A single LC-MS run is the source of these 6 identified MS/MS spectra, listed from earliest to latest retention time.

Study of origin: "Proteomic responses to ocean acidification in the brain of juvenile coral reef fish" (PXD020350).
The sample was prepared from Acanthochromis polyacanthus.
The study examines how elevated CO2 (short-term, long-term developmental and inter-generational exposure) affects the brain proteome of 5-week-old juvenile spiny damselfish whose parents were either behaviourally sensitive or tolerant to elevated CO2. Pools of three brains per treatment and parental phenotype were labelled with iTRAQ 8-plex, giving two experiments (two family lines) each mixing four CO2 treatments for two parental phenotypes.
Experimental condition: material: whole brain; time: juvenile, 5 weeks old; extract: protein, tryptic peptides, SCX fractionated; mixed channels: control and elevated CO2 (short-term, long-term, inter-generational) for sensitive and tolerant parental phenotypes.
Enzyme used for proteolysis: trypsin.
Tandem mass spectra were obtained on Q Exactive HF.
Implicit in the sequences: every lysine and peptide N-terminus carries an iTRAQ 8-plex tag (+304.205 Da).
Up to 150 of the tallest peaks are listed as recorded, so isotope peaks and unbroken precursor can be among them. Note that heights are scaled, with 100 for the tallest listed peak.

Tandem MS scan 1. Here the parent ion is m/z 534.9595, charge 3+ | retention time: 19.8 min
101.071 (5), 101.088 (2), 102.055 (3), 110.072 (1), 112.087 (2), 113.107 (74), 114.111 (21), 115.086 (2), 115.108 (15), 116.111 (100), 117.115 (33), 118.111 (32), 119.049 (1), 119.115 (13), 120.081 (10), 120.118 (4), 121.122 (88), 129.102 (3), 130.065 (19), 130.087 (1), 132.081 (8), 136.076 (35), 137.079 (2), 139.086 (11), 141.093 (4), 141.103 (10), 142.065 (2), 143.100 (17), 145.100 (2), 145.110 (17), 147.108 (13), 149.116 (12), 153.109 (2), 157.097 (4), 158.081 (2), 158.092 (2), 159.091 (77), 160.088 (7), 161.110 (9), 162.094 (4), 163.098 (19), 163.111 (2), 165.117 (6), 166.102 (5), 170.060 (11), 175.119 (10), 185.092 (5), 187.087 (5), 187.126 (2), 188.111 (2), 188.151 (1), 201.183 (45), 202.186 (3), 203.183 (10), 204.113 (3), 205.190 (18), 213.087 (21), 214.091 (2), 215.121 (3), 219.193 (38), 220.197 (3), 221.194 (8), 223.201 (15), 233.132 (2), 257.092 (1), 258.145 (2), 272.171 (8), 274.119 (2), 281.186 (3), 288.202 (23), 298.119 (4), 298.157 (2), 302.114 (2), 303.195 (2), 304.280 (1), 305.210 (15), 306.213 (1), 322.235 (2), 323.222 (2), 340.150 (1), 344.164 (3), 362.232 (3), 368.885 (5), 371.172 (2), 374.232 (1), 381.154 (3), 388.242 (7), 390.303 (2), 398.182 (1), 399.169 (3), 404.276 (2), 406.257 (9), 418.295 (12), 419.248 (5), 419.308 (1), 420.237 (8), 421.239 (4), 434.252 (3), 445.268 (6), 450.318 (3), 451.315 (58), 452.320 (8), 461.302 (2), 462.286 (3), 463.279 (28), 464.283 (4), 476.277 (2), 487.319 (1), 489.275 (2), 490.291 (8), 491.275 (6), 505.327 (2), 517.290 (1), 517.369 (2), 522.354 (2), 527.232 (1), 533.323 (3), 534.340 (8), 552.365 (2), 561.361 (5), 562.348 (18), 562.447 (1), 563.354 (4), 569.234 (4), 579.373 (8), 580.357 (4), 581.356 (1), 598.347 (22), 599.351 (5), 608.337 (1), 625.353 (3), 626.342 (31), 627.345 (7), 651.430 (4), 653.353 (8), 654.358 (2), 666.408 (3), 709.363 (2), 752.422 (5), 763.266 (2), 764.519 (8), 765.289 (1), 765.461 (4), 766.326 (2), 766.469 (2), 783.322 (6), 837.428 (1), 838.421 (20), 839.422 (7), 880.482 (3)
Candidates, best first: {"TGYPDWQK": "99%"}
Monoisotopic mass: 1601.8663 Da | Matched intensity: 54% | Backbone bonds with an ion: 7 of 7 | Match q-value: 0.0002
Peak assignments: imm(Q) (101.071), reporter (113.107), reporter (114.111), reporter (115.108), reporter (116.111), reporter (117.115), reporter (118.111), reporter (119.115), reporter (120.118), reporter (121.122), imm(Y) (136.076), imm(Y) iso1 (137.079), imm(W) (159.091), tag ion (305.210), tag ion iso1 (306.213), b1 (406.257), b2-18 (445.268), y1 (451.315), y1 iso1 (452.320), b2 (463.279), b2 iso1 (464.283), y2-18 (561.361), y2-17 (562.348), y2-17 iso1 (563.354), y2 (579.373), a3 (598.347), a3 iso1 (599.351), b3-18 (608.337), b3 (626.342), b3 iso1 (627.345), b5 (838.421), b5 iso1 (839.422), y4 (880.482)

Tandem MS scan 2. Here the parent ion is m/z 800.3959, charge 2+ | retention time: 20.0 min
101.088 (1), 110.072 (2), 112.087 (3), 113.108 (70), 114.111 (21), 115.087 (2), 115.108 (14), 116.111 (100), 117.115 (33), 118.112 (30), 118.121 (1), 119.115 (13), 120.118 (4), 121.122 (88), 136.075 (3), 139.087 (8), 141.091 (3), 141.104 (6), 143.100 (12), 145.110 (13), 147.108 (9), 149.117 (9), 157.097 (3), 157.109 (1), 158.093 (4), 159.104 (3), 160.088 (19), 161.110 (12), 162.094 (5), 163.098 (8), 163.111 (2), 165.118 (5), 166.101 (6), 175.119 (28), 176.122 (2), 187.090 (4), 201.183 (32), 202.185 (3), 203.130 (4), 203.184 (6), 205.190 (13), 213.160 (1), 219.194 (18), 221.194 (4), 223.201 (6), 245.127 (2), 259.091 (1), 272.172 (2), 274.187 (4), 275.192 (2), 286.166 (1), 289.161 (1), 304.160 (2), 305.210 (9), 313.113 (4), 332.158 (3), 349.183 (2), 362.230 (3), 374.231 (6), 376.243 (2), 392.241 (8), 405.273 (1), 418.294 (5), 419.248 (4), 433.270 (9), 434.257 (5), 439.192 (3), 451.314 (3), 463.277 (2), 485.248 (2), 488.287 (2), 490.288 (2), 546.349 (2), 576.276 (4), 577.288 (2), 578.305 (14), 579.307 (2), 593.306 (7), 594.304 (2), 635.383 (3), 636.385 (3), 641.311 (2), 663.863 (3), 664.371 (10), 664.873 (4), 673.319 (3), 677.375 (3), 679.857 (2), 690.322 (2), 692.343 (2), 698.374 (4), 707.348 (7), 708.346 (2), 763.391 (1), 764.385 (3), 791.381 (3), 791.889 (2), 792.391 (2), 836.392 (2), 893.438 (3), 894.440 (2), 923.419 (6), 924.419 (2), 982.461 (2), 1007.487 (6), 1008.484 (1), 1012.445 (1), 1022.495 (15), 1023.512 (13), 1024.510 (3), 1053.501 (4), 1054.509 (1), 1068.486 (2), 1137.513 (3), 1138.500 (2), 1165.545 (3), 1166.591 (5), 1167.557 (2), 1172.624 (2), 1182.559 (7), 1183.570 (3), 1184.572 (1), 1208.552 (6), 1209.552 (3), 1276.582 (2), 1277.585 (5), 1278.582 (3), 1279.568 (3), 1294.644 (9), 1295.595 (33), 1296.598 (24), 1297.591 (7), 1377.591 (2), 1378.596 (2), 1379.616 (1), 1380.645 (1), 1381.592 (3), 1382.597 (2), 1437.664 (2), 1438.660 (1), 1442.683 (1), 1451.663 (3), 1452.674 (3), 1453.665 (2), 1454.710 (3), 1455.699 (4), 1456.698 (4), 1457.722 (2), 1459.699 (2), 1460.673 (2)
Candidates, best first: {"SADVSENPFSSR": "99%"}
Monoisotopic mass: 1598.7843 Da | Matched intensity: 51% | Backbone bonds with an ion: 9 of 11 | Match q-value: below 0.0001
Peak assignments: imm(R-17) (112.087), reporter (113.108), reporter (114.111), reporter (115.108), reporter (116.111), reporter (117.115), reporter (118.112), reporter (118.121), reporter (119.115), reporter (120.118), reporter (121.122), y1-18 (157.109), y1-17 (158.093), y1 (175.119), y1 iso1 (176.122), y2-17 (245.127), tag ion (305.210), y3-17 (332.158), y3 (349.183), b1 (392.241), b2 (463.277), y5-17 (576.276), b3 (578.305), b3 iso1 (579.307), y5 (593.306), y5 iso1 (594.304), b4 (677.375), y6-17 (690.322), y6 (707.348), y6 iso1 (708.346), p-18^2 (791.381), p-18^2 iso1 (791.889), p-18^2 iso2 (792.391), y7 (836.392), b6 (893.438), b6 iso1 (894.440), y8 (923.419), y8 iso1 (924.419), b7 (1007.487), b7 iso1 (1008.484), y9 (1022.495), y10 (1137.513), y11 (1208.552), y11 iso1 (1209.552)

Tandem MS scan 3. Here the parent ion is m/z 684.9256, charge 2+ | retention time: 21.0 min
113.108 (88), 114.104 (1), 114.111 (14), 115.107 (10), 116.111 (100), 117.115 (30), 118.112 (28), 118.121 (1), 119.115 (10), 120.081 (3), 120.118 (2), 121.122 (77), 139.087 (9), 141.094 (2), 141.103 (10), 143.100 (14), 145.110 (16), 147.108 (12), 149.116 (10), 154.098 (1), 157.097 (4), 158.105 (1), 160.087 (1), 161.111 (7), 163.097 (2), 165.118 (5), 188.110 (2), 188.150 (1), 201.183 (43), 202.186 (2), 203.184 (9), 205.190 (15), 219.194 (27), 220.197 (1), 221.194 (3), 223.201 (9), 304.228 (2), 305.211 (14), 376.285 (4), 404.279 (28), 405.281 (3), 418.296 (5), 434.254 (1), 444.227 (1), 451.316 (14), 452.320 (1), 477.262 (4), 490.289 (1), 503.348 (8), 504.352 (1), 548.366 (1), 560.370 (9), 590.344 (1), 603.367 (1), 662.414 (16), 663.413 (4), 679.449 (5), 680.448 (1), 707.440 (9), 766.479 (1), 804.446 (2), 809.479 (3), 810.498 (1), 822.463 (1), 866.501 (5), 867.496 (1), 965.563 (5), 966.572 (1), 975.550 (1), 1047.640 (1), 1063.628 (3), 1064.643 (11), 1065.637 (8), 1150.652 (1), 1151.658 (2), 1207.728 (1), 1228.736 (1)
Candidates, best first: {"VVGFPNK": "99%"}
Monoisotopic mass: 1367.8386 Da | Matched intensity: 65% | Backbone bonds with an ion: 5 of 6 | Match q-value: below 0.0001
Peak assignments: reporter (113.108), reporter (114.104), reporter (114.111), reporter (115.107), reporter (116.111), reporter (117.115), reporter (118.112), reporter (118.121), reporter (119.115), reporter (120.118), reporter (121.122), tag ion (305.211), a1 (376.285), b1 (404.279), b1 iso1 (405.281), y1 (451.316), y1 iso1 (452.320), b2 (503.348), b2 iso1 (504.352), b3 (560.370), y3 (662.414), y3 iso1 (663.413), b4 (707.440), y4 (809.479), y5 (866.501), y6 (965.563), y6 iso1 (966.572)

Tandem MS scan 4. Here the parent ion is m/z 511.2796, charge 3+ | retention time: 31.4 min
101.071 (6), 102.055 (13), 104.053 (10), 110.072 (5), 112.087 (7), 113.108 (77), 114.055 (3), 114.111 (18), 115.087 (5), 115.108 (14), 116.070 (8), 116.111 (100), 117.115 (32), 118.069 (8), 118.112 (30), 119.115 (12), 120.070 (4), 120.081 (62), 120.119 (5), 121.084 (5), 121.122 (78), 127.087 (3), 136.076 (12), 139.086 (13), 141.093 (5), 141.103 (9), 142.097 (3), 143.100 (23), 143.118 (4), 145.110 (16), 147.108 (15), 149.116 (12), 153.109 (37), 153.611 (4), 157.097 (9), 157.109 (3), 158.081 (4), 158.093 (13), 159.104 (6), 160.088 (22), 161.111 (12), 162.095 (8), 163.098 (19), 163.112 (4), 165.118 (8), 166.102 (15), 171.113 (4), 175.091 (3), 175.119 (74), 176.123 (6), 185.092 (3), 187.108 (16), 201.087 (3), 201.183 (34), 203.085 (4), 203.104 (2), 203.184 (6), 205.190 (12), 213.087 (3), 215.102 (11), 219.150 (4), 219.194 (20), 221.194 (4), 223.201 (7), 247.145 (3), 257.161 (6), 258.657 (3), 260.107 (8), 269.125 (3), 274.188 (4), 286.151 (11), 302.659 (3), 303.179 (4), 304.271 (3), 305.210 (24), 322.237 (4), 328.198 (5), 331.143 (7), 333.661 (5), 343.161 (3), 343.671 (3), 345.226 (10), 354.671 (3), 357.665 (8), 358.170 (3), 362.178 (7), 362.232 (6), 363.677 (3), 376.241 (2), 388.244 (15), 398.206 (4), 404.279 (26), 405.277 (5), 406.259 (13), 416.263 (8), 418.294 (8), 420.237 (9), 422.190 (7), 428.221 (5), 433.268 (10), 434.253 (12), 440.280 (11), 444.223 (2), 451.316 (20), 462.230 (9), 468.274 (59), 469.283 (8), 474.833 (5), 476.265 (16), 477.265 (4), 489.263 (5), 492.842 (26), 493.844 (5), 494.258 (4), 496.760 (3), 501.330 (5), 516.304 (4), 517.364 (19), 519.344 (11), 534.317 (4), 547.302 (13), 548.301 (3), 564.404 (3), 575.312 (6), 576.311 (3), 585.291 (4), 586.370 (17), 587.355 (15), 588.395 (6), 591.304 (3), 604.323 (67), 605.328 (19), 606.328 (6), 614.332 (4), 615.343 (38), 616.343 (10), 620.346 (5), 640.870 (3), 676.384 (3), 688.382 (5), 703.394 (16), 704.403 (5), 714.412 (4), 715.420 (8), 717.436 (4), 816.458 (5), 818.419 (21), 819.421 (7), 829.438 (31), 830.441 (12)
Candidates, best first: {"YFVDVGAMAVR": "99%"}
Monoisotopic mass: 1530.8171 Da | Matched intensity: 49% | Backbone bonds with an ion: 10 of 10 | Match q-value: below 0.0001
Peak assignments: imm(M) (104.053), imm(R-17) (112.087), reporter (113.108), reporter (114.111), reporter (115.108), reporter (116.111), reporter (117.115), reporter (118.112), reporter (119.115), reporter (120.119), reporter (121.122), imm(Y) (136.076), y1-18 (157.109), y1-17 (158.093), y1 (175.119), y1 iso1 (176.123), y2-17 (257.161), GAM internal (260.107), y2 (274.188), tag ion (305.210), y3-17 (328.198), GAMA internal (331.143), DVGA internal (343.161), y3 (345.226), a1 (440.280), b1 (468.274), y4 (476.265), y4 iso1 (477.265), y5 (547.302), y5 iso1 (548.301), y6 (604.323), y6 iso1 (605.328), y6 iso2 (606.328), b2 (615.343), b2 iso1 (616.343), y7 (703.394), y7 iso1 (704.403), b3 (714.412), y8 (818.419), y8 iso1 (819.421), b4 (829.438), b4 iso1 (830.441)

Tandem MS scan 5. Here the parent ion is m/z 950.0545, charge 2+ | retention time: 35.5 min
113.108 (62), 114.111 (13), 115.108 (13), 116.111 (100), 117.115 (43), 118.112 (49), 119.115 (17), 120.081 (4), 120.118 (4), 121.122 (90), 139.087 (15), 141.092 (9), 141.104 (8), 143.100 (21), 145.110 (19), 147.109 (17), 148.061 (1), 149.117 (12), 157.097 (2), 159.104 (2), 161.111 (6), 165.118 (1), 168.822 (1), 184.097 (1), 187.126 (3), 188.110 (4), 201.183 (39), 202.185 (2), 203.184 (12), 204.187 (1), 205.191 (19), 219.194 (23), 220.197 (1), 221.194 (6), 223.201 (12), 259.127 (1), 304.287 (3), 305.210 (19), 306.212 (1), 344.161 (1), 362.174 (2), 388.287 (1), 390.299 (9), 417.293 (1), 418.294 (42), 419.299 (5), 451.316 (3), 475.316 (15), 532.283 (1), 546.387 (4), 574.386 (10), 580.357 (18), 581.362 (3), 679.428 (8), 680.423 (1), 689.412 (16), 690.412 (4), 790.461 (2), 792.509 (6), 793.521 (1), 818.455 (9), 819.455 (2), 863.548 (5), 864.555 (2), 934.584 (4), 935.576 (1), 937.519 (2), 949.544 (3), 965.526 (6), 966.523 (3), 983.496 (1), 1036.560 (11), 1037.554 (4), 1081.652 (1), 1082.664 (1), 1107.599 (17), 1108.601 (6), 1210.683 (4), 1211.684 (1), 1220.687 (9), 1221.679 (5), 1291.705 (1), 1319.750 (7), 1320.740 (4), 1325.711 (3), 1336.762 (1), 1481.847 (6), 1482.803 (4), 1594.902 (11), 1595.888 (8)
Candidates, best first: {"IGVDEFAALVKE": "99%"}
Monoisotopic mass: 1898.0974 Da | Matched intensity: 68% | Backbone bonds with an ion: 11 of 11 | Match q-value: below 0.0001
Peak assignments: reporter (113.108), reporter (114.111), reporter (115.108), reporter (116.111), reporter (117.115), reporter (118.112), reporter (119.115), reporter (120.118), reporter (121.122), y1 (148.061), GV internal (157.097), tag ion (305.210), tag ion iso1 (306.212), a1 (390.299), b1 (418.294), b1 iso1 (419.299), b2 (475.316), a3 (546.387), b3 (574.386), y2 (580.357), y2 iso1 (581.362), y3 (679.428), b4 (689.412), b4 iso1 (690.412), a5 (790.461), y4 (792.509), b5 (818.455), b5 iso1 (819.455), y5 (863.548), y5 iso1 (864.555), y6 (934.584), b6 (965.526), b6 iso1 (966.523), b7 (1036.560), y7 (1081.652), y7 iso1 (1082.664), b8 (1107.599), b8 iso1 (1108.601), y8 (1210.683), y8 iso1 (1211.684), b9 (1220.687), b10 (1319.750), y9 (1325.711)

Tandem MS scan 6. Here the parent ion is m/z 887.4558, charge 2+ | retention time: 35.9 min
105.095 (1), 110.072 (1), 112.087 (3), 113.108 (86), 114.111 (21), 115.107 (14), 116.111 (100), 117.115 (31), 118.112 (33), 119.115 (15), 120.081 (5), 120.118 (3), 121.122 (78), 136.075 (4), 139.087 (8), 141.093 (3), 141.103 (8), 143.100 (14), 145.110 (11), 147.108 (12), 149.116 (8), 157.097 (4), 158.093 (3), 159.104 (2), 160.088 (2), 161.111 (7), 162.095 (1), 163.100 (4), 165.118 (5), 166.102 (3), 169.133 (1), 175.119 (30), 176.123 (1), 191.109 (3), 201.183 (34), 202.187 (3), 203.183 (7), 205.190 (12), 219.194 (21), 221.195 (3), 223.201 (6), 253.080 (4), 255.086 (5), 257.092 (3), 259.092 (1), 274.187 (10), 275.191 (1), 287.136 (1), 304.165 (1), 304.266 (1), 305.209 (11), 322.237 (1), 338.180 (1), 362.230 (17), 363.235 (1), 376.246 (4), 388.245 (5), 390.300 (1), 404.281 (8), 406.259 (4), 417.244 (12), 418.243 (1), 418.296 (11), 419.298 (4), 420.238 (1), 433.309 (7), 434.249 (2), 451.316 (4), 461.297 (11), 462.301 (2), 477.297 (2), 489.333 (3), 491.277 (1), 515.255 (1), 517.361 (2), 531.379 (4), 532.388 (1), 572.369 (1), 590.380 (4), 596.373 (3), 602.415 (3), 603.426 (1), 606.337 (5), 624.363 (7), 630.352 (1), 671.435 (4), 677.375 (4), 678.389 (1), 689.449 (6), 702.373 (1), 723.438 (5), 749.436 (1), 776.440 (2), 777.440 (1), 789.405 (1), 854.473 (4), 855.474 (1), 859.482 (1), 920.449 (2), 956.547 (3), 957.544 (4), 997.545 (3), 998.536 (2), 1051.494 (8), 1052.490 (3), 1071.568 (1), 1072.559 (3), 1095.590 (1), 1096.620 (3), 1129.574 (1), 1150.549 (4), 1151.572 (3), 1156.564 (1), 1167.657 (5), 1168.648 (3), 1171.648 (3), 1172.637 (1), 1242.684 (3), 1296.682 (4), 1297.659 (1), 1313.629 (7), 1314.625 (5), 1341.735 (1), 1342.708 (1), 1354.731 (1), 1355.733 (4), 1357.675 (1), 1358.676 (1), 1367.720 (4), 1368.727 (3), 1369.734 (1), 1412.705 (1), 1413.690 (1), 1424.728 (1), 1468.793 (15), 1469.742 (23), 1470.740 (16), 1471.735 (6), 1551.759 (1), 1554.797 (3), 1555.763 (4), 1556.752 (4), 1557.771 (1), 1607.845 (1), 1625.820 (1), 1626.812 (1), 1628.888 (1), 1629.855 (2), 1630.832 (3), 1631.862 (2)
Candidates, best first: {"GVYVMMSGLDLER": "90%"}
Monoisotopic mass: 1772.9108 Da | Matched intensity: 55% | Backbone bonds with an ion: 11 of 12 | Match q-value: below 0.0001
Peak assignments: imm(R-17) (112.087), reporter (113.108), reporter (114.111), reporter (115.107), reporter (116.111), reporter (117.115), reporter (118.112), reporter (119.115), reporter (120.118), reporter (121.122), imm(Y) (136.075), y1-17 (158.093), y1 (175.119), y1 iso1 (176.123), y2-17 (287.136), y2 (304.165), tag ion (305.209), b1 (362.230), b1 iso1 (363.235), y3 (417.244), a2 (433.309), b2 (461.297), b2 iso1 (462.301), y4-17 (515.255), a3 (596.373), b3 (624.363), y6 (702.373), b4 (723.438), y7 (789.405), b5 (854.473), b5 iso1 (855.474), y8 (920.449), y9 (1051.494), y9 iso1 (1052.490), b7 (1072.559), b8 (1129.574), y10 (1150.549), y11 (1313.629), y11 iso1 (1314.625), b10 (1357.675), b10 iso1 (1358.676), y12 (1412.705)